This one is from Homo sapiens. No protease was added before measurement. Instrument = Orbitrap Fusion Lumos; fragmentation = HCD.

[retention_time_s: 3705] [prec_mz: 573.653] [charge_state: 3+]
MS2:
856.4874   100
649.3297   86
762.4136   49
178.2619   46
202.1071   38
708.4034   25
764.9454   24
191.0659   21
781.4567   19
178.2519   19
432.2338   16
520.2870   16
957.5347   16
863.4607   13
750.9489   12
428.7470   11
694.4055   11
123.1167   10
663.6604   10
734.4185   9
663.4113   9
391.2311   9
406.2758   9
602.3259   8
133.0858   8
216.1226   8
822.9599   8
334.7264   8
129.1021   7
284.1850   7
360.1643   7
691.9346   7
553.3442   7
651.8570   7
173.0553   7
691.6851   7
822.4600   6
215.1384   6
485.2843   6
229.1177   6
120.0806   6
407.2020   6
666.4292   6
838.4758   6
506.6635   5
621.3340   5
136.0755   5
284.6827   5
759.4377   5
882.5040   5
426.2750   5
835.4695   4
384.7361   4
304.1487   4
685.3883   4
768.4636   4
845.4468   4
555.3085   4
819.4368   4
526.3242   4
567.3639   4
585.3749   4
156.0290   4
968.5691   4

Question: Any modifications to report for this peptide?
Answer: No modifications to list.

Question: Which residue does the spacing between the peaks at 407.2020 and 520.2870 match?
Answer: Subtraction gives 113.0850, which matches the residue mass of leucine or isoleucine (L/I) (113.0841).

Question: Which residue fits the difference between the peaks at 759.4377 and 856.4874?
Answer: A gap of 97.0497 fits proline (P), residue mass 97.0528.

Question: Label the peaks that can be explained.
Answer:
y8 856.4874
b5 649.3297
b6 762.4136
b12^2 708.4034
b13^2 764.9454
y2 191.0659
b7^2 432.2338
b4 520.2870
y9 957.5347
b7 863.4607
y8^2 428.7470
a6 734.4185
b10^2 602.3259
b14^2 iso1 822.9599
int(PSRVI) 553.3442
b11^2 651.8570
y2-H2O 173.0553
b14^2 822.4600
int(IT) 215.1384
int(LD) 229.1177
b3 407.2020
int(PSRVIL) 666.4292
y8-H2O 838.4758
a5 621.3340
imm. Y 136.0755
y7 759.4377
a7 835.4695
y3 304.1487
b7-H2O 845.4468

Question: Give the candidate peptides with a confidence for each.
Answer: RSYLEITPSRVILDG (confidence 99%)

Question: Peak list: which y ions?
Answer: y2, y3, y7, y8 and y9.